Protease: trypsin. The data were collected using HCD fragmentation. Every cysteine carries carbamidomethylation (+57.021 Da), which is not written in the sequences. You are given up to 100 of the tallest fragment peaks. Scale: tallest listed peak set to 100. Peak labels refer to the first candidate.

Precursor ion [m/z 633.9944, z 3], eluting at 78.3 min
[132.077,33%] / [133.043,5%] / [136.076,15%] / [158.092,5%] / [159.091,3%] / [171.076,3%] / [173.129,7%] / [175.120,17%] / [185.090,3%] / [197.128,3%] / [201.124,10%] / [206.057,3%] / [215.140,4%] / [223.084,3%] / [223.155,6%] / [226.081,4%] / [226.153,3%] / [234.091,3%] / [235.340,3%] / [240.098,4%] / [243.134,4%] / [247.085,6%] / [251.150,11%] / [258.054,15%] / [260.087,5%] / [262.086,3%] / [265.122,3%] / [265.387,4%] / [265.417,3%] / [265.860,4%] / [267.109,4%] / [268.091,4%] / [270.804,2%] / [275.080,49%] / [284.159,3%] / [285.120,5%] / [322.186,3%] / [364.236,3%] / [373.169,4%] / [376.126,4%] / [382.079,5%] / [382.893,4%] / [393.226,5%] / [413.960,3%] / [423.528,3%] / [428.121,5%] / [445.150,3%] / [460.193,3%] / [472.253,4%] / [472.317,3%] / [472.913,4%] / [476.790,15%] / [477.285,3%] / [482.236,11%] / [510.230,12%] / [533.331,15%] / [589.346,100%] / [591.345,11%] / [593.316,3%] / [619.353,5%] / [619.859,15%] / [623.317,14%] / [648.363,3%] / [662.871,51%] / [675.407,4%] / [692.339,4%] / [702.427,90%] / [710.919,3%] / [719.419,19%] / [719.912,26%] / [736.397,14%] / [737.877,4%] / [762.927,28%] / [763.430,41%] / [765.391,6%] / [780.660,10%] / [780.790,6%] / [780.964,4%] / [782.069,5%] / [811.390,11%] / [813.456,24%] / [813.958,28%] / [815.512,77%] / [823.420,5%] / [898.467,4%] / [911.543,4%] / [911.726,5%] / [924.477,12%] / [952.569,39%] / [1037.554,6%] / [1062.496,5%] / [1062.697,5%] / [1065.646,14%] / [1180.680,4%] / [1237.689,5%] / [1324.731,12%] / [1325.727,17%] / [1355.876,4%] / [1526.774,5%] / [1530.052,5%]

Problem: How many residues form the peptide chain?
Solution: It has 17 residues.

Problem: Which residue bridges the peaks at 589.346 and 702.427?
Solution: The match is leucine or isoleucine (L/I): gap 113.081, residue mass 113.084.

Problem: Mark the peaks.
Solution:
* 175.120 = y1
* 322.186 = y2
* 393.226 = y3
* 589.346 = y5
* 702.427 = y6
* 815.512 = y7
* 952.569 = y8
* 476.790 = y8 2+
* 1065.646 = y9
* 533.331 = y9 2+
* 1180.680 = y10
* 1237.689 = y11
* 619.353 = y11 2+
* 1324.731 = y12
* 662.871 = y12 2+
* 719.419 = y13 2+
* 762.927 = y14 2+
* 813.456 = y15 2+
* 275.080 = b2
* 376.126 = b3
* 158.092 = y1-NH3
* 258.054 = b2-NH3
* 445.150 = b4-H2O
* 247.085 = a2
* 173.129 = int. SI-CO
* 197.128 = int. PV
* 201.124 = int. SI
* 223.155 = int. LH-CO
* 234.091 = int. CT-CO
* 251.150 = int. LH
* 260.087 = int. SGD
* 262.086 = int. CT
* 364.236 = int. LHI
* 373.169 = int. ISGD
* 133.043 = imm(C(cam))
* 763.430 = y14 2+ isotope
* 813.958 = y15 2+ isotope
* 1325.727 = y12 isotope

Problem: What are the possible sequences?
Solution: {"NCTSISGDLHILPVAFR": "secure"}

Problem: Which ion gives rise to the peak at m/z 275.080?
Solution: Identity of m/z 275.080: b2 - the first 2 residues (NC), charge 1+.

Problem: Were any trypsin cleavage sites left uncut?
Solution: Zero missed sites.

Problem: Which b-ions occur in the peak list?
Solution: b2 and b3.

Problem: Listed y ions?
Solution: y1, y2, y3, y5, y6, y7, y8, y9, y10, y11, y12, y13, y14 and y15.